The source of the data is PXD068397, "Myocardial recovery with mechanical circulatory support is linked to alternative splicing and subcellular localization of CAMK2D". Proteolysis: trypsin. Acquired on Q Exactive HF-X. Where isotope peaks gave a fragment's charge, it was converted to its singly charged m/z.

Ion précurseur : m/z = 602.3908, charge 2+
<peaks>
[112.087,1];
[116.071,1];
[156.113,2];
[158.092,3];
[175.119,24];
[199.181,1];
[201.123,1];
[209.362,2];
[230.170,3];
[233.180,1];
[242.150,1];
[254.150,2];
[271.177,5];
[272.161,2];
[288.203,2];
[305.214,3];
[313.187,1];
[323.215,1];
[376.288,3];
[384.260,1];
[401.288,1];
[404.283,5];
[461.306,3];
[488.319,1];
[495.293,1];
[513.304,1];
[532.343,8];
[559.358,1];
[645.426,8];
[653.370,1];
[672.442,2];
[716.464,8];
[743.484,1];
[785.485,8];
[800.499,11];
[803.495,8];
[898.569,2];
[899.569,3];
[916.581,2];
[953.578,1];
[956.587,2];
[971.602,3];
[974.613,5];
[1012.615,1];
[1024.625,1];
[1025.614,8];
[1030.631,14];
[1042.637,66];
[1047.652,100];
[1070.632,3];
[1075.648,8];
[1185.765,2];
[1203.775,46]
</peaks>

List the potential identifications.
- [+304.2071]-VGALASLIR (0.99)

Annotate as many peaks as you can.
- y1, 175.119
- y2, 288.203
- y3, 401.288
- y4, 488.319
- y5, 559.358
- y6, 672.442
- y7, 743.484
- y8, 800.499
- b1, 404.283
- b2, 461.306
- b3, 532.343
- b4, 645.426
- b5, 716.464
- b6, 803.495
- b7, 916.581
- y1-NH3, 158.092
- y2-NH3, 271.177
- y3-NH3, 384.260
- b6-H2O, 785.485
- b7-H2O, 898.569
- a1, 376.288
- parent, 1203.775
- internal GAL, 242.150
- internal LAS-H2O, 254.150
- internal LAS, 272.161
- internal GALA, 313.187
- R-NH3 immonium, 112.087
- intact tag, 305.214

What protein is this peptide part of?
Carboxypeptidase Q (CPQ, Q9Y646), residues 197 to 205.

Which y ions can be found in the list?
y1, y2, y3, y4, y5, y6, y7 and y8.